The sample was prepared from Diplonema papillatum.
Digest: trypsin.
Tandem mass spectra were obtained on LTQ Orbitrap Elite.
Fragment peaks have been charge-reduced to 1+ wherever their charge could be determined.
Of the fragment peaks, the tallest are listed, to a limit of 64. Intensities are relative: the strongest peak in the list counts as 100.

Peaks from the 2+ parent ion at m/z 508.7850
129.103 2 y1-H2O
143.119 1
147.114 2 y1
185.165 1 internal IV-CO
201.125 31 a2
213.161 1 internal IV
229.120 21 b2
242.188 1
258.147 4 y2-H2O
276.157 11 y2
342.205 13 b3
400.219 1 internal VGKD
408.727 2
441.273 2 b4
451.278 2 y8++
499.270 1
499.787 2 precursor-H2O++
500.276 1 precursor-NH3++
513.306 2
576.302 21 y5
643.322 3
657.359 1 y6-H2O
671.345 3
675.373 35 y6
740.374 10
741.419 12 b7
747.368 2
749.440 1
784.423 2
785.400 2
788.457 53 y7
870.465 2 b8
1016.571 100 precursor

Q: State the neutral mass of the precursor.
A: 1015.555 Da, which is the difference m/z − 1.00728 multiplied by 2.

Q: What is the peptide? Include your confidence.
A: DIIVGKDEK - confident, 98%

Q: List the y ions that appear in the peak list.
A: y1, y2, y5, y6, y7 and y8.

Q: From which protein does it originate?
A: Elongation factor 1 alpha-like protein (C1K9U9), residues 217 to 225.